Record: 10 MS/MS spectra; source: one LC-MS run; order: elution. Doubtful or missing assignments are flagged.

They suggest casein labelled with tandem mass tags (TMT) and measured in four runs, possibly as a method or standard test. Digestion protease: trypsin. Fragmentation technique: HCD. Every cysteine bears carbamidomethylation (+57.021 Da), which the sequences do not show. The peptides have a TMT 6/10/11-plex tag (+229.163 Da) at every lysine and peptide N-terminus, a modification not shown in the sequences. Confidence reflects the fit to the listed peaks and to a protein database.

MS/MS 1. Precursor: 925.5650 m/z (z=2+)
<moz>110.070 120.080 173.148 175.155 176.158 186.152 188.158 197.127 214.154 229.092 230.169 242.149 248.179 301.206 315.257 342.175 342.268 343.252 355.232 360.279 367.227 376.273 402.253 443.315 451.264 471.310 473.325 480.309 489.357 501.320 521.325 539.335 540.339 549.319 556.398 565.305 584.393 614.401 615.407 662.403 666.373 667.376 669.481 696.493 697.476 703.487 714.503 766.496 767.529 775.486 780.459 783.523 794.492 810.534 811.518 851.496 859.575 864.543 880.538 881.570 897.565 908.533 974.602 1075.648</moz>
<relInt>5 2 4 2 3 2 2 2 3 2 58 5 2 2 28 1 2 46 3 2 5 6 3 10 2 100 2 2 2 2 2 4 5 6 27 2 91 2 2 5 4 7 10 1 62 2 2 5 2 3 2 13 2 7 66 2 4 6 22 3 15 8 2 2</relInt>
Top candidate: ATFIITN(deam)GVTLLK
Estimated confidence: 85%
Also possible: none of these (15%)
Stretches of unproven order: G8-V9, T10-L11
Fragment ions: imm F = 120.080 | intact tag = 230.169 | b1 = 301.206 | y1 = 376.273 | b2 = 402.253 | y2 = 489.357 | a3 = 521.325 | b3 = 549.319 | b4 = 662.403 | y4 = 703.487 | b5 = 775.486 | y6 = 859.575 | y7 = 974.602 | y8 = 1075.648

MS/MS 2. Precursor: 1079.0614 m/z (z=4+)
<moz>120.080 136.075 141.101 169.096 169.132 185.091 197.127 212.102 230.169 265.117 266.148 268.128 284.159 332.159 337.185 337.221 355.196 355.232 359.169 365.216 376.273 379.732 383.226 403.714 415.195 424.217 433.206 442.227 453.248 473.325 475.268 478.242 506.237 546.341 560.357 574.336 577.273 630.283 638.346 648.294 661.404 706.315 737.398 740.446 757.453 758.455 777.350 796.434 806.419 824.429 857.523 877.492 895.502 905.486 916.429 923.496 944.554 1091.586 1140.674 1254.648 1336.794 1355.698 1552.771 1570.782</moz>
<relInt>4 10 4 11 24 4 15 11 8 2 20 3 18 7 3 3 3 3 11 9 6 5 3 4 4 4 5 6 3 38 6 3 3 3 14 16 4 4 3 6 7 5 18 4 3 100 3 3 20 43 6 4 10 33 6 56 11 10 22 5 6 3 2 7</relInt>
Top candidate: ASSVYSVPAYTSQPNFFAEATSPVSASPVPVSVPTSPK with an M+1 precursor
Estimated confidence: 90%
Stretches of unproven order: A1-S3, P8-A9, S12-Q13, P14-S27, P28-V29, P30-V31
Fragment ions: imm F = 120.080 | imm Y = 136.075 | PA-CO internal = 141.101 | PA internal = 169.096 | VP-CO internal = 169.132 | SP internal = 185.091 | VP internal = 197.127 | PN internal = 212.102 | intact tag = 230.169 | YT internal = 265.117 | SVP-H2O internal = 266.148 | SVP internal = 284.159 | PAY internal = 332.159 | SVPA internal = 355.196 | PNF internal = 359.169 | y1 = 376.273 | y5^2 = 379.732 | VPVS internal = 383.226 | PAYT internal = 433.206 | PVSAS internal = 442.227 | y2 = 473.325 | b3 = 475.268 | PNFF internal = 506.237 | a4 = 546.341 | y3 = 560.357 | b4 = 574.336 | PNFFA internal = 577.273 | PAYTSQ internal = 648.294 | y4 = 661.404 | PNFFAE internal = 706.315 | b5 = 737.398 | y5-H2O = 740.446 | y5 = 758.455 | a6 = 796.434 | b6-H2O = 806.419 | b6 = 824.429 | y6 = 857.523 | a7 = 895.502 | b7-H2O = 905.486 | b7 = 923.496 | y7 = 944.554 | b9 = 1091.586 | y9 = 1140.674 | b10 = 1254.648 | y11 = 1336.794 | b11 = 1355.698 | b13-H2O = 1552.771 | b13 = 1570.782

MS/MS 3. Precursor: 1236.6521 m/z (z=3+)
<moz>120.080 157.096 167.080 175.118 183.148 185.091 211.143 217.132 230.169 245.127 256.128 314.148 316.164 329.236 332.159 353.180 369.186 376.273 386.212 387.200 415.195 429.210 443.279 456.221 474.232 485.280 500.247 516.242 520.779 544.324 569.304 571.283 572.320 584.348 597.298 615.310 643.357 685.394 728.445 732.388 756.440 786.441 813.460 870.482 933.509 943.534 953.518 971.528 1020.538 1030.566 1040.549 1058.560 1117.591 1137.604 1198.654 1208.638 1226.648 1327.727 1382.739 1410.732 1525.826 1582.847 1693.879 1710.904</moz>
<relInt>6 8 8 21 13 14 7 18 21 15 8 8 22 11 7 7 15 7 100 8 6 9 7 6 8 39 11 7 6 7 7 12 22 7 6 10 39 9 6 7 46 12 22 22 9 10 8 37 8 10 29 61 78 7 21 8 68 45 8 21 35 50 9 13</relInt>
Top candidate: VNEALGGTSPAPSPFAASLQGPTPLPSFTTVVPNR with an M+1 precursor
Estimated confidence: 99%
Stretches of unproven order: P10-A11, P12-S13, P14-L19, P22-T23, P24-L25, P33-N34
Fragment ions: imm F = 120.080 | SP-CO internal = 157.096 | SP-H2O internal = 167.080 | y1 = 175.118 | PL-CO internal = 183.148 | SP internal = 185.091 | PL internal = 211.143 | PF-CO internal = 217.132 | intact tag = 230.169 | PF internal = 245.127 | SPA internal = 256.128 | SPF-H2O internal = 314.148 | PFA internal = 316.164 | b1 = 329.236 | SPF internal = 332.159 | SPAP internal = 353.180 | y3-NH3 = 369.186 | y3 = 386.212 | PFAA internal = 387.200 | PSPF internal = 429.210 | b2 = 443.279 | PFAAS internal = 474.232 | y4 = 485.280 | PSPFA internal = 500.247 | a3 = 544.324 | PSPFAA internal = 571.283 | b3 = 572.320 | y5 = 584.348 | PAPSPF internal = 597.298 | b4 = 643.357 | y6 = 685.394 | a5 = 728.445 | b5 = 756.440 | y7 = 786.441 | b6 = 813.460 | b7 = 870.482 | y8 = 933.509 | a8 = 943.534 | b8-H2O = 953.518 | b8 = 971.528 | y9 = 1020.538 | a9 = 1030.566 | b9-H2O = 1040.549 | b9 = 1058.560 | y10 = 1117.591 | b10-H2O = 1137.604 | a11 = 1198.654 | b11-H2O = 1208.638 | b11 = 1226.648 | y12 = 1327.727 | a13 = 1382.739 | b13 = 1410.732 | y14 = 1525.826 | y15 = 1582.847 | y16-NH3 = 1693.879 | y16 = 1710.904

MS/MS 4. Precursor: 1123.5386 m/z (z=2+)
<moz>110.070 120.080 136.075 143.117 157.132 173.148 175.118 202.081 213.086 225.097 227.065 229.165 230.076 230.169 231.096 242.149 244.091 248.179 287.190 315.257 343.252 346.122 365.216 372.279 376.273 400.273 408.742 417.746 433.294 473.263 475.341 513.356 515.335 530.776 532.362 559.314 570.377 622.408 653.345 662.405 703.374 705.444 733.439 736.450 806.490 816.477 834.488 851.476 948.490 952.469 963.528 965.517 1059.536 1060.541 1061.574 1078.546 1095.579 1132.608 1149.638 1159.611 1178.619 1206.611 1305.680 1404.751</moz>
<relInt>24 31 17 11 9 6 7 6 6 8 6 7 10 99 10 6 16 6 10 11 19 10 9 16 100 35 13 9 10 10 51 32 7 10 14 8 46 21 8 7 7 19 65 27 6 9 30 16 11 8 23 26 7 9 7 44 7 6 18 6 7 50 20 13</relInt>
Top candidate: GILGYTEDQVVSCNFNSN
Estimated confidence: 90%
Stretches of unproven order: S12-N18
Fragment ions: imm F = 120.080 | imm Y = 136.075 | y2-H2O = 202.081 | intact tag = 230.169 | b1 = 287.190 | TED internal = 346.122 | a2 = 372.279 | b2 = 400.273 | b3 = 513.356 | b4 = 570.377 | a5 = 705.444 | b5 = 733.439 | a6 = 806.490 | b6-H2O = 816.477 | b6 = 834.488 | b7 = 963.528 | b8-H2O = 1060.541 | b8 = 1078.546 | a9 = 1178.619 | b9 = 1206.611 | b10 = 1305.680 | b11 = 1404.751

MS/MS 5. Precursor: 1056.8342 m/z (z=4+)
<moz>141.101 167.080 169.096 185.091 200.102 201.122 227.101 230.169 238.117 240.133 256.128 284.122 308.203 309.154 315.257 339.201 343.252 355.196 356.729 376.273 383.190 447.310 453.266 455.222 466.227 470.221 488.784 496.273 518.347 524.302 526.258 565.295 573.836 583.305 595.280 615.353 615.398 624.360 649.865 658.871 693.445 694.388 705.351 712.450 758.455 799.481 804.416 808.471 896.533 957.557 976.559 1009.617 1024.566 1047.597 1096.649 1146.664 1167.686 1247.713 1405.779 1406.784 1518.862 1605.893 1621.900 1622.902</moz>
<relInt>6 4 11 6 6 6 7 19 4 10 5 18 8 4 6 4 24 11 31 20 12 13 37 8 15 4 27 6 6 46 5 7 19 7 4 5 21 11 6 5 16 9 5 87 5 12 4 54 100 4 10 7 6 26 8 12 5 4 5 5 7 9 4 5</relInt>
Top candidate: LPPGVDPAAVTSALSPEGVLSIQATPASAQASLPSPPAAK with an M+2 precursor
Estimated confidence: 98%
Stretches of unproven order: P2-V5, P7-A8, S12-A13, P16-T25, P26-Q30
Fragment ions: PA-CO internal = 141.101 | SP-H2O internal = 167.080 | PA internal = 169.096 | SP internal = 185.091 | QA internal = 200.102 | VT internal = 201.122 | PE internal = 227.101 | intact tag = 230.169 | PAS-H2O internal = 238.117 | PAA internal = 240.133 | PAS internal = 256.128 | DPA internal = 284.122 | y4^2 = 308.203 | a1 = 315.257 | PAAV internal = 339.201 | b1 = 343.252 | y5^2 = 356.729 | y1 = 376.273 | VDPA internal = 383.190 | y2 = 447.310 | PASAQ internal = 455.222 | PPGVD internal = 466.227 | PEGVL internal = 496.273 | y3 = 518.347 | PASAQA internal = 526.258 | PEGVLS internal = 583.305 | y4 = 615.398 | b5 = 693.445 | y5 = 712.450 | y6 = 799.481 | b6 = 808.471 | y7 = 896.533 | b8 = 976.559 | y8 = 1009.617 | b9 = 1047.597 | y9 = 1096.649 | b10 = 1146.664 | y10 = 1167.686 | b11 = 1247.713 | b13 = 1405.779 | b13 13C = 1406.784 | b14 = 1518.862 | b15 = 1605.893 | y15 = 1621.900 | y15 13C = 1622.902

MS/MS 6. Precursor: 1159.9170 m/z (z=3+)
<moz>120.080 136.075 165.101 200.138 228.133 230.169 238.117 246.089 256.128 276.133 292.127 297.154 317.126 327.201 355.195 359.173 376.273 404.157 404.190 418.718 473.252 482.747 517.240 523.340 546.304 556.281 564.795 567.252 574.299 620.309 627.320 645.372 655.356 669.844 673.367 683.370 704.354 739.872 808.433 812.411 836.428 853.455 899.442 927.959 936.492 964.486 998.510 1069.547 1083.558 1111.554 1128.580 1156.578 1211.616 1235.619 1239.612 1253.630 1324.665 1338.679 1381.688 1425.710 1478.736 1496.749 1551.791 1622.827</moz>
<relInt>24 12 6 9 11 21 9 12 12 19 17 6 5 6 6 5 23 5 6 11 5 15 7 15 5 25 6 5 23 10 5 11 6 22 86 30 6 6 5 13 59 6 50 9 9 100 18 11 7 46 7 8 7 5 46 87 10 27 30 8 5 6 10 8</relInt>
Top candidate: ENTVYQFQVSAMNIAGLGAPSAVSECFK with an M+1 precursor
Estimated confidence: 99%
Stretches of unproven order: E1-N2, M12-I14, G16-L17
Fragment ions: imm F = 120.080 | imm Y = 136.075 | QV-CO internal = 200.138 | QV internal = 228.133 | intact tag = 230.169 | APS-H2O internal = 238.117 | MN internal = 246.089 | APS internal = 256.128 | QF internal = 276.133 | YQ internal = 292.127 | AMN internal = 317.126 | PSAV internal = 355.195 | MNI internal = 359.173 | y1 = 376.273 | SAMN internal = 404.157 | QFQ internal = 404.190 | b2 = 473.252 | y2 = 523.340 | a3 = 546.304 | YQFQ internal = 567.252 | b3 = 574.299 | y9^2 = 627.320 | a4 = 645.372 | b4-H2O = 655.356 | b4 = 673.367 | y3 = 683.370 | a5 = 808.433 | y4 = 812.411 | b5 = 836.428 | y5 = 899.442 | a6 = 936.492 | b6 = 964.486 | y6 = 998.510 | y7 = 1069.547 | a7 = 1083.558 | b7 = 1111.554 | y8 = 1156.578 | a8 = 1211.616 | y9-H2O = 1235.619 | b8 = 1239.612 | y9 = 1253.630 | y10 = 1324.665 | b9 = 1338.679 | y11 = 1381.688 | b10 = 1425.710 | b11-H2O = 1478.736 | b11 = 1496.749 | y13 = 1551.791 | y14 = 1622.827

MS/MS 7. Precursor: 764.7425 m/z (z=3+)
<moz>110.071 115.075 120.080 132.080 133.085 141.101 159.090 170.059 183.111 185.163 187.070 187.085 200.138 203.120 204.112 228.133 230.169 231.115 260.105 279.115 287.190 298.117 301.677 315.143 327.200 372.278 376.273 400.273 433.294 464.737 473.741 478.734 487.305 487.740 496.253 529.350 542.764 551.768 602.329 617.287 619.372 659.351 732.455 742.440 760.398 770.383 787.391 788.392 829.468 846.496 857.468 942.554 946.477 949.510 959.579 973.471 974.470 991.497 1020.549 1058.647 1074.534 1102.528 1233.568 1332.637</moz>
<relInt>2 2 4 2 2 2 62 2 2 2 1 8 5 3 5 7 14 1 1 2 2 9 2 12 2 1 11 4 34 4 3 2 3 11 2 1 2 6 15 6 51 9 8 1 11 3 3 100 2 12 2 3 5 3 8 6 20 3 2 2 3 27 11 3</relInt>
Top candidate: GLSDGEWQMVLNIWGK with an M+1 precursor
Estimated confidence: 99%
Stretches of unproven order: none
Fragment ions: imm W = 159.090 | GE internal = 187.070 | LN-CO internal = 200.138 | MV-CO internal = 203.120 | LN internal = 228.133 | intact tag = 230.169 | MV internal = 231.115 | QM internal = 260.105 | b1 = 287.190 | y3-NH3^2 = 301.677 | WQ internal = 315.143 | VLN internal = 327.200 | a2 = 372.278 | y1 = 376.273 | b2 = 400.273 | y2 = 433.294 | b3 = 487.305 | b4 = 602.329 | y3 = 619.372 | b5 = 659.351 | y4 = 732.455 | a6 = 760.398 | b6-H2O = 770.383 | b6 = 788.392 | y5-NH3 = 829.468 | y5 = 846.496 | y6-NH3 = 942.554 | y14^2 = 946.477 | y6 = 959.579 | b7 = 974.470 | y7 = 1058.647 | a8 = 1074.534 | b8 = 1102.528 | b9 = 1233.568 | b10 = 1332.637

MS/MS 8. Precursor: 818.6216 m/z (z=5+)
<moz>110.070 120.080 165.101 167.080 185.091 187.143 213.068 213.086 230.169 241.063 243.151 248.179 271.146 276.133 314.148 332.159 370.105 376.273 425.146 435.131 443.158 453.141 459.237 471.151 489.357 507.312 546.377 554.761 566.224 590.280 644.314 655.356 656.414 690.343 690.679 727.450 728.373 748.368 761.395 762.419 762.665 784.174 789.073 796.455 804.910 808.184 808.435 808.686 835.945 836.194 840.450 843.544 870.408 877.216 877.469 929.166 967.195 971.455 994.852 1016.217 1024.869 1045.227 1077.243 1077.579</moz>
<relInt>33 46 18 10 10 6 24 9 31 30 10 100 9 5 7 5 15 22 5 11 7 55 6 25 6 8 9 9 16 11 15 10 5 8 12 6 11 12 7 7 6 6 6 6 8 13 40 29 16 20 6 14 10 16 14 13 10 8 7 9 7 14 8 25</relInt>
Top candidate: NDANPETHAFVTSPEIVTALAIAGTLKFNPETDF
Estimated confidence: 60%
Also possible: none of these (40%)
Fragment ions: imm H = 110.070 | imm F = 120.080 | intact tag = 230.169 | b2 = 459.237 | b8^2 = 554.761 | b9^2 = 590.280 | b4 = 644.314 | b6 = 870.408 | b7 = 971.455

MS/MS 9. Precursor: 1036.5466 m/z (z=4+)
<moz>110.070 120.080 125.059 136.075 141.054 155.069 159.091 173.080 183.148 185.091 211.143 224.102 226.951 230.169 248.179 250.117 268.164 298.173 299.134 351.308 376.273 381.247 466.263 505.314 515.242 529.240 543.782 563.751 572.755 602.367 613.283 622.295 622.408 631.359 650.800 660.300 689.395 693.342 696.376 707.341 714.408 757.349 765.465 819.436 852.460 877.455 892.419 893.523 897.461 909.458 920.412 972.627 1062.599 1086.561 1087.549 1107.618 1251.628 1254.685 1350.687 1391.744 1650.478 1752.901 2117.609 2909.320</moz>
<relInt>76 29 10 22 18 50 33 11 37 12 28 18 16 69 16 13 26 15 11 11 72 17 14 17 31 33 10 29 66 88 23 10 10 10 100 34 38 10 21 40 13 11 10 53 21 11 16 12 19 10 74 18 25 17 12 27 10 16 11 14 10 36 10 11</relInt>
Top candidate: GDEEPYHSVGLPIGLPLSSVIPYTHFDVQFLEK with an M+1 precursor
Estimated confidence: 99%
Stretches of unproven order: G1-E4, P12-L15, P16-I21, P22-T24, D27-V28, F30-L31
Fragment ions: imm H = 110.070 | imm F = 120.080 | imm Y = 136.075 | LP-CO internal = 183.148 | LP internal = 211.143 | intact tag = 230.169 | GLP internal = 268.164 | PLS internal = 298.173 | y1 = 376.273 | GLPI internal = 381.247 | y2 = 505.314 | b7^2 = 529.240 | b8-H2O^2 = 563.751 | b8^2 = 572.755 | b9-H2O^2 = 613.283 | b9^2 = 622.295 | b10^2 = 650.800 | b4 = 660.300 | y9^2 = 696.376 | b11^2 = 707.341 | b5 = 757.349 | y4 = 765.465 | a6 = 892.419 | y5 = 893.523 | b15^2 = 897.461 | b6 = 920.412 | y7 = 1107.618 | y8 = 1254.685 | y9 = 1391.744 | y12 = 1752.901

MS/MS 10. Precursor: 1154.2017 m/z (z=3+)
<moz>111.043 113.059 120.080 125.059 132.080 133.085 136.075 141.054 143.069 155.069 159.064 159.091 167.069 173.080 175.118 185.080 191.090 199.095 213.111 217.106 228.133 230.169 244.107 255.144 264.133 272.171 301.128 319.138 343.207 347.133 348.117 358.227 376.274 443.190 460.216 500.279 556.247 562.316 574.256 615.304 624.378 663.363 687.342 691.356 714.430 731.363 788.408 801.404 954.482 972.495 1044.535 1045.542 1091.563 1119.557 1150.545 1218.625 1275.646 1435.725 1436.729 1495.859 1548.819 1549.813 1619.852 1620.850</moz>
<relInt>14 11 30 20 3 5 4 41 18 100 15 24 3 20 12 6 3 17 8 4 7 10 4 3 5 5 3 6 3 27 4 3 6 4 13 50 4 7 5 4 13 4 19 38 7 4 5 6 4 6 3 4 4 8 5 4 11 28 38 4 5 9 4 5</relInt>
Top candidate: QGFEPPSFVGWFLGWDDDYWSVDPLDR with an M+1 precursor
Estimated confidence: 99%
Stretches of unproven order: G2-F3, P6-S7, W11-D18, Y19-W20, S21-V22, P24-D26
Fragment ions: imm F = 120.080 | imm Y = 136.075 | imm W = 159.091 | y1 = 175.118 | intact tag = 230.169 | b1 = 358.227 | y4 = 500.279 | b3 = 562.316 | y5 = 615.304 | a4 = 663.363 | b4 = 691.356 | b5 = 788.408 | y7 = 801.404 | b7-H2O = 954.482 | b7 = 972.495 | a8 = 1091.563 | b8 = 1119.557 | y9 = 1150.545 | b9 = 1218.625 | b10 = 1275.646